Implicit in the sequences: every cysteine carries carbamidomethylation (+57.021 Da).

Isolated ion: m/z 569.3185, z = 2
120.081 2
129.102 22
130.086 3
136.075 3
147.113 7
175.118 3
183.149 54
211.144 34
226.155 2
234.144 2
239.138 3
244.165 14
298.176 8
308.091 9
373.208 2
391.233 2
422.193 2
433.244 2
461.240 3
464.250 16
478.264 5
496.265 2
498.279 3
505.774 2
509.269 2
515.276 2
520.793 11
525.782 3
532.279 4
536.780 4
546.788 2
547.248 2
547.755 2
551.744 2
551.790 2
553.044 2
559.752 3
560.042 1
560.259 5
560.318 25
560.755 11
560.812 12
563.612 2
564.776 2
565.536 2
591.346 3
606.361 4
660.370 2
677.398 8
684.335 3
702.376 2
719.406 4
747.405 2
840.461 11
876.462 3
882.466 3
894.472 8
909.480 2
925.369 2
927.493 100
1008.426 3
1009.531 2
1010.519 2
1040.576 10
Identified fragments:
147.113 y1 +K
244.165 y2 +P
391.233 y3 +F
478.264 y4 +S
606.361 y5 +K
677.398 y6 +A
840.461 y7 +Y
927.493 y8 +S
464.250 y8++
1040.576 y9 +I
520.793 y9++
211.144 b2 +PI
298.176 b3 +S
461.240 b4 +Y
532.279 b5 +A
660.370 b6 +K
747.405 b7 +S
894.472 b8 +F
496.265 b9++ +P
129.102 y1-H2O
130.086 y1-NH3
226.155 y2-H2O
909.480 y8-H2O
876.462 b8-H2O
183.149 a2
433.244 a4
719.406 a7
560.318 prec-H2O++
120.081 imm(F)
136.075 imm(Y)
Matches: {"PISYAKSFPK": "99%"}
Modified residues: none
Formula: C55H84N12O14
Theoretical neutral mass: 1136.6230 Da
Mass error: -0.5 ppm
Share of listed intensity explained: 78%
Bond coverage: 9 of 9
Observed mass: 1136.622 Da
Order not shown by the fragments: none

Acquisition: Sample conditions: run type: standard. Fragmentation used: HCD. No biological sample was used; the peptides were synthesised.